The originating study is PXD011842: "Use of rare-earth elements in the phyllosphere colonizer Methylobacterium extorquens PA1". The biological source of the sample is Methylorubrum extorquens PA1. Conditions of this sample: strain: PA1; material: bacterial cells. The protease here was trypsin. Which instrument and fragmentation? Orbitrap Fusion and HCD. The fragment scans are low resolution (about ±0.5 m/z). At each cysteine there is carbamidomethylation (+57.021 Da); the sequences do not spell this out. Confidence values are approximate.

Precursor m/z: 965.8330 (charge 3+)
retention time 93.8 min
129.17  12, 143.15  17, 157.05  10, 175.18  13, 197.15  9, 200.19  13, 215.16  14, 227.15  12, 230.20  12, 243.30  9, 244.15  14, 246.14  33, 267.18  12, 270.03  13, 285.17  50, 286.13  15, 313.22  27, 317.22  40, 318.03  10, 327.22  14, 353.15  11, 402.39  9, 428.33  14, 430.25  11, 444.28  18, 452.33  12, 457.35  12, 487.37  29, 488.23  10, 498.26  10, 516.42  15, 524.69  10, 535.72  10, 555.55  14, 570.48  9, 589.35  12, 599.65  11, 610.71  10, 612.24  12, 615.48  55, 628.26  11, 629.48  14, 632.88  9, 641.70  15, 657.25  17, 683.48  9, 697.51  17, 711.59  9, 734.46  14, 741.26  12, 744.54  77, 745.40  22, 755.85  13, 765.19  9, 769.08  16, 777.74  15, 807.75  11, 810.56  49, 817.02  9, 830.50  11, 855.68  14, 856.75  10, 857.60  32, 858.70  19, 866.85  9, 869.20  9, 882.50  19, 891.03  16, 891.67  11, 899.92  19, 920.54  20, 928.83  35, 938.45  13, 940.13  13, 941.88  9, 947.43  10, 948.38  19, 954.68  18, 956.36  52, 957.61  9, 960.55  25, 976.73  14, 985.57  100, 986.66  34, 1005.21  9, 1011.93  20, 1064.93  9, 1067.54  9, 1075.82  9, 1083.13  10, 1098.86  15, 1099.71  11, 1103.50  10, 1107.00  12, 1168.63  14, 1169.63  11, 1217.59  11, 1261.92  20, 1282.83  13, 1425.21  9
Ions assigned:
* 175.18 = y1
* 246.14 = y2
* 317.22 = y3
* 430.25 = y4
* 487.37 = y5
* 615.48 = y6
* 744.54 = y7
* 857.60 = y8
* 928.83 = y9
* 985.57 = y10
* 1098.86 = y11
* 807.75 = y17(2+)
* 243.30 = b2
* 428.33 = b4
* 657.25 = b6
* 1282.83 = b12
* 734.46 = b15(2+)
* 956.36 = b19(2+)
* 488.23 = y5 iso1
* 745.40 = y7 iso1
* 858.70 = y8 iso1
* 986.66 = y10 iso1
* 1099.71 = y11 iso1
Best match: IENANDGLKDLVGGASENLGAIEQGLAAR
Certainty: near certain
Mods: none
Elemental formula: C121H203N37O45
Mass error: +1.3 ppm
Share of listed intensity explained: 39%
Protein match: Apolipoprotein A1/A4/E (KEC54_25680, A0AAX3WDI4)
Location: 2286-2314
Residues the ladder does not order: I1-E2, N3-A4, N5-D6, G7-V12, G13-A15, S16-N18